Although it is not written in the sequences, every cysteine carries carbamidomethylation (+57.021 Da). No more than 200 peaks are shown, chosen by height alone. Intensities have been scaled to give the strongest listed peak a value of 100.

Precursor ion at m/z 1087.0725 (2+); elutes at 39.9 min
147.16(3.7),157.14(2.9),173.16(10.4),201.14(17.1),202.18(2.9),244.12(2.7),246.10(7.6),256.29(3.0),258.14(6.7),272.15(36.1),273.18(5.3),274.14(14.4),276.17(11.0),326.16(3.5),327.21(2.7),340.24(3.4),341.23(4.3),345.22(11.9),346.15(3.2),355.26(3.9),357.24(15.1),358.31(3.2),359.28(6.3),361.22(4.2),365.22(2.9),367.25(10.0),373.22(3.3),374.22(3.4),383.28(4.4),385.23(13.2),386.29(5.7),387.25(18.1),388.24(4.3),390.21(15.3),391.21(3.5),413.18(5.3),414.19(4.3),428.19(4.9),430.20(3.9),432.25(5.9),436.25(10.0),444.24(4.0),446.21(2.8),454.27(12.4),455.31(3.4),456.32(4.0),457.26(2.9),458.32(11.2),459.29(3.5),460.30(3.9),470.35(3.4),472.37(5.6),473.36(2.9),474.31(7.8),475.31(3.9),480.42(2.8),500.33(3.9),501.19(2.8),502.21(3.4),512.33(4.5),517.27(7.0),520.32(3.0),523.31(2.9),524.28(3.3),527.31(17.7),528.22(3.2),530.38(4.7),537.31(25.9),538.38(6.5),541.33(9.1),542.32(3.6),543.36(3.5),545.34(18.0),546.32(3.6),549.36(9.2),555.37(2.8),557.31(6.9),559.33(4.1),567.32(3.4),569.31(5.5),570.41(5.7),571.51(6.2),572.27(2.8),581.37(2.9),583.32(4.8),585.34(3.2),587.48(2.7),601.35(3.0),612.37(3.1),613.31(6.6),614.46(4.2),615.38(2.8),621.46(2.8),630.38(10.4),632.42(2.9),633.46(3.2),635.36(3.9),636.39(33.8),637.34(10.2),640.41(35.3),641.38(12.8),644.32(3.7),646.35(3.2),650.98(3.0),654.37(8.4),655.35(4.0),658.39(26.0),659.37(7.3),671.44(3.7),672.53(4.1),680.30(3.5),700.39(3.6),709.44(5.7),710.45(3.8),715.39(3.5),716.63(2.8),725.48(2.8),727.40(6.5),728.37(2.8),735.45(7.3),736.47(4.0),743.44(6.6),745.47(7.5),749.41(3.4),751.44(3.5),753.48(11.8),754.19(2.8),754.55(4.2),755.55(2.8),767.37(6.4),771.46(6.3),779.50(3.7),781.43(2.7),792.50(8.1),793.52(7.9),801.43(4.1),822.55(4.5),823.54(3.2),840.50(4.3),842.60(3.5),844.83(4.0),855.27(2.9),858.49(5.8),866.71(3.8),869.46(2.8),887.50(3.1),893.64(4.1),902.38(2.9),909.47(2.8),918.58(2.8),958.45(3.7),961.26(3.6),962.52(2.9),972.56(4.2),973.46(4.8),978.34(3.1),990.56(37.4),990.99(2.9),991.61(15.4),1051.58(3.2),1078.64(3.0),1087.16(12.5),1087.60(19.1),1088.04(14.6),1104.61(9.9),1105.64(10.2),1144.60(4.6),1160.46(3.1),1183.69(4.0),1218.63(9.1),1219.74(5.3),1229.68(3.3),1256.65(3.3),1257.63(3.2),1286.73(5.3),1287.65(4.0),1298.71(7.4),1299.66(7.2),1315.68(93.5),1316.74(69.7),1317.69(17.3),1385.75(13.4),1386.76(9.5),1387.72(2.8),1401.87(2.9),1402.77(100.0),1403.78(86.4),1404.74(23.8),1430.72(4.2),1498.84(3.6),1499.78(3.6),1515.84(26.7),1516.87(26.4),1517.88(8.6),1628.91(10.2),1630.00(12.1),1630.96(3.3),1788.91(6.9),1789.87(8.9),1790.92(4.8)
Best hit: TVAICLISPNNPTGVVFNEK - 0.99
Mods: only the fixed ones
Formula: C96H157N25O30S
Theoretical neutral mass: 2172.1249 Da
Explained intensity: 58%
Bonds covered: 18 of 19
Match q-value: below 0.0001
Protein match: Aminotransferase (Nmar_0177, A9A1V2)
Neutral mass: 2172.130 Da
Residues the ladder does not order: T1-V2
Labelled peaks: 1402.77: y(13), 1315.68: y(12), 1403.78: y(13) isotope, 1316.74: y(12) isotope, 990.56: y(9), 272.15: b(3), 640.41: b(6)-H2O, 636.39: y(5), 1515.84: y(14), 1516.87: y(14) isotope, 658.39: b(6), 537.31: y(4), 545.34: b(5), 527.31: b(5)-H2O, 201.14: b(2), 390.21: y(3), 357.24: a(4), 1385.75: y(13)-NH3, 385.23: b(4), 641.38: b(6)-H2O isotope, 1630.00: y(15) isotope, 753.48: b(7)-H2O, 276.17: y(2), 630.38: a(6), 173.16: a(2), 637.34: y(5) isotope, 1628.91: y(15), 367.25: b(4)-H2O, 1104.61: y(10), 1386.76: y(13)-NH3 isotope, 1218.63: y(11), 1789.87: y(16) isotope, 792.50: y(7), 1298.71: y(12)-NH3, 659.37: b(6) isotope, 735.45: y(6), 1299.66: y(12)-NH3 isotope, 517.27: a(5), 1788.91: y(16), 258.14: y(2)-H2O, 743.44: a(7), 538.38: y(4) isotope, 771.46: b(7), 858.49: b(8), 1219.74: y(11) isotope, 840.50: b(8)-H2O, 972.56: y(9)-H2O, 893.64: y(8), 736.47: y(6) isotope, 1183.69: b(11), 147.16: y(1), 546.32: b(5) isotope, 391.21: y(3) isotope, 373.22: y(3)-NH3, 528.22: b(5)-H2O isotope, 1051.58: b(10)-H2O, 244.12: a(3)

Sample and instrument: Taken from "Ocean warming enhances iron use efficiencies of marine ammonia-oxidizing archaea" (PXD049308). The biological material was derived from Nitrosopumilus maritimus SCM1. Conditions of this sample: strain: SCM1; material: whole cells; medium: trace metal clean medium with 1 mM ammonia. The enzyme used for digestion was trypsin. Spectra were acquired on Orbitrap Fusion. Fragment masses are of low resolution, good to about 0.5 m/z.